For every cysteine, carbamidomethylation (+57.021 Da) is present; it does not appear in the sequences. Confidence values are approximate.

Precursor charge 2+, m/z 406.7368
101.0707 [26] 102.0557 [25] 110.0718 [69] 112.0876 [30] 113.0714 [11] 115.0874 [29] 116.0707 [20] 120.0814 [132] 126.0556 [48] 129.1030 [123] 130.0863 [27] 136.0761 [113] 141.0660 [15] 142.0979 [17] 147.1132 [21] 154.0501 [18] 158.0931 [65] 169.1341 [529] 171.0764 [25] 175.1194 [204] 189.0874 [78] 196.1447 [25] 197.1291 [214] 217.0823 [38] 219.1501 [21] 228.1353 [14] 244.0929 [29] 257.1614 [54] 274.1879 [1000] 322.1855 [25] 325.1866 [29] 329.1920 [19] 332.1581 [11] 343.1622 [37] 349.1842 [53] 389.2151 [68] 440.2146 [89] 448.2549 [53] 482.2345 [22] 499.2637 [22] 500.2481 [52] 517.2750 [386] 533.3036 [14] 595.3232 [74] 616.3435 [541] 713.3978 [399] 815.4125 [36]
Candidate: VPVQDVR
ID confidence: 0.99
Elemental formula: C35H61N11O11; Calculated monoisotopic mass: 811.4552 Da; Precursor error: +4.7 ppm; Matched intensity: 77%; Bond coverage: 6 of 6; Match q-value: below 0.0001; Protein: Bifunctional purine biosynthesis protein PurH (purH, A0A0B7GX43); Position in protein: 43-49; Neutral mass: 811.459 Da
Ion assignments: 101.0707 (Q immonium); 112.0876 (R-NH3 immonium); 158.0931 (y1-NH3); 169.1341 (a2); 175.1194 (y1); 197.1291 (b2); 228.1353 (int(VQ)); 244.0929 (int(QD)); 257.1614 (y2-NH3); 274.1879 (y2); 325.1866 (int(PVQ)); 343.1622 (int(VQD)); 389.2151 (y3); 440.2146 (int(PVQD)); 499.2637 (y4-H2O); 500.2481 (y4-NH3); 517.2750 (y4); 616.3435 (y5); 713.3978 (y6)

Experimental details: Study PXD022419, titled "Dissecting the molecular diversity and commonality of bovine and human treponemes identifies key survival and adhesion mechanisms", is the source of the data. Sample details: material: cell pellet. Proteins were cut into peptides with trypsin. Mass spectrometer used: Q Exactive.